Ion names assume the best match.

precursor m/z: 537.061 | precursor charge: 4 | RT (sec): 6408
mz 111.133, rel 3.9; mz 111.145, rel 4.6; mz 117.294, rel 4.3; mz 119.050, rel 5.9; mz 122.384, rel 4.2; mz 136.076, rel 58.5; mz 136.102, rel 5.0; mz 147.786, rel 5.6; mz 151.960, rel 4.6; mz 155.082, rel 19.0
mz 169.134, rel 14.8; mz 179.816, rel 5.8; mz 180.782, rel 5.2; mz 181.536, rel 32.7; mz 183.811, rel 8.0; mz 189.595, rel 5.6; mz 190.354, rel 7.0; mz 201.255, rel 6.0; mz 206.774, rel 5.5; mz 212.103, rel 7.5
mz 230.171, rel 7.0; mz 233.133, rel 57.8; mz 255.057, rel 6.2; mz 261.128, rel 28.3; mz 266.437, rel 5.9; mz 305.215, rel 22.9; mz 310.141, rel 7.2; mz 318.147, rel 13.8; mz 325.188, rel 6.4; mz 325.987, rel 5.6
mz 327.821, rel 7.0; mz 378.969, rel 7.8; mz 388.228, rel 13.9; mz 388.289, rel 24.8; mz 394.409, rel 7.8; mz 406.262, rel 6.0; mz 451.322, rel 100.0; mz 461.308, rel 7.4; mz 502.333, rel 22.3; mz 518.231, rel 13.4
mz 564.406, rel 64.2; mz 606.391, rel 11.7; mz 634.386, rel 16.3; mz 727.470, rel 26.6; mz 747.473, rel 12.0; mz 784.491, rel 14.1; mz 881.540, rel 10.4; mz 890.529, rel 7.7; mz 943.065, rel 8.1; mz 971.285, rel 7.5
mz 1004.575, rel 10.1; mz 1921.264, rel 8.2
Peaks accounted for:
- Y immonium, 136.08
- int(PG), 155.08
- int(NP), 212.10
- a2, 233.13
- b2, 261.13
- intact tag, 305.22
- b3, 318.15
- y1, 451.32
- b5, 518.23
- y2, 564.41
- int(SK[TMTpro]N), 634.39
- y3, 727.47
- int(LSK[TMTpro]N), 747.47
- y4, 784.49
- y5, 881.54
- y12(2+), 943.07
ID: M[Oxidation]LGEALSK[TMTpro]NPGYIK[TMTpro]
Chance of being right: 99%
Not ruled out: nothing close
Elemental formula: C84[13C]14H163N19[15N]4O27S
Share of listed intensity explained: 60%
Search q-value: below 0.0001
Protein: Prohibitin-2 (Phb2, O35129)
Residues: 237-250
Organism: Mus musculus
Observed mass: 2144.215 Da

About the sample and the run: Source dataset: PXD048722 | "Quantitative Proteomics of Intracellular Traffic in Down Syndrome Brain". The analysed material came from Mus musculus. The sample: strain: Ts65Dn x B6C3F1 offspring; material: cerebral cortex synaptic fraction; extract: Triton-insoluble synaptic fraction. Proteolysis: trypsin. Run on Orbitrap Fusion.